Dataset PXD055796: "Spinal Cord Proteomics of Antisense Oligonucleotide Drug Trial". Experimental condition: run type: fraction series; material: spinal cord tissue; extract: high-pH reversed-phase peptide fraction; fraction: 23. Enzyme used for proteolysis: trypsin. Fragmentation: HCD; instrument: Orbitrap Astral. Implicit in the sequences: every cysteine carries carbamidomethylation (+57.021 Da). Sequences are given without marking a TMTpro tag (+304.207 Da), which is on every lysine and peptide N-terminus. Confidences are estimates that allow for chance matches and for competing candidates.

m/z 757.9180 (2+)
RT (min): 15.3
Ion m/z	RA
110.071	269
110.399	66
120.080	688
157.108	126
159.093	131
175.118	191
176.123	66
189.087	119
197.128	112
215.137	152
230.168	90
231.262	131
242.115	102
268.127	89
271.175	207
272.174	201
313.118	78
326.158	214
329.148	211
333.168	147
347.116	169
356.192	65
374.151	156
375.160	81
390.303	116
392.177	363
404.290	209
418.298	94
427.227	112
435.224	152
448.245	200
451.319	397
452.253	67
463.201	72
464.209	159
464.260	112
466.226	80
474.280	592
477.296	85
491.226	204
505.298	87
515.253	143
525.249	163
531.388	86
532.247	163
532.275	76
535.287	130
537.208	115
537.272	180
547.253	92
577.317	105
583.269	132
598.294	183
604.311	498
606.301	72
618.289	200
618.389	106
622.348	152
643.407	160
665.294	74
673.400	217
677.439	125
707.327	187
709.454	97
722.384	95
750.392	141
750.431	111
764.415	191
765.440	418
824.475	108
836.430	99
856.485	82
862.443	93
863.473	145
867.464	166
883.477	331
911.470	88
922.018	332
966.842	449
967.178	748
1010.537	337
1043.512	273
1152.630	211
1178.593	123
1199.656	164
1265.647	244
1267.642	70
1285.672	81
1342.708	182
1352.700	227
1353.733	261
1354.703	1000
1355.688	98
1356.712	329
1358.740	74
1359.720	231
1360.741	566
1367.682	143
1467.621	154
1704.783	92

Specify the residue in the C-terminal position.
It is arginine (R).

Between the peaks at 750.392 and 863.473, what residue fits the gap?
The residue mass of leucine or isoleucine (L/I) is 113.084, which matches the gap of 113.081.

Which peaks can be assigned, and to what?
175.12 (y1 +R) | 474.28 (y3 +WL) | 750.39 (y5 +FE) | 863.47 (y6 +I) | 1010.54 (y7 +F) | 505.30 (b2 +AE) | 765.44 (b4 +FI) | 157.11 (y1-H2O) | 271.18 (y2-NH3) | 477.30 (a2) | 120.08 (imm F) | 159.09 (imm W) | 176.12 (y1 iso1)

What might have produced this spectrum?
AEFIFEWLR
Probability: 98%

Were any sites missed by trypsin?
Zero missed sites.

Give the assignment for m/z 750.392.
m/z: 750.392 | Ion: y5 | Description: the last 5 residues (FEWLR), charge 1+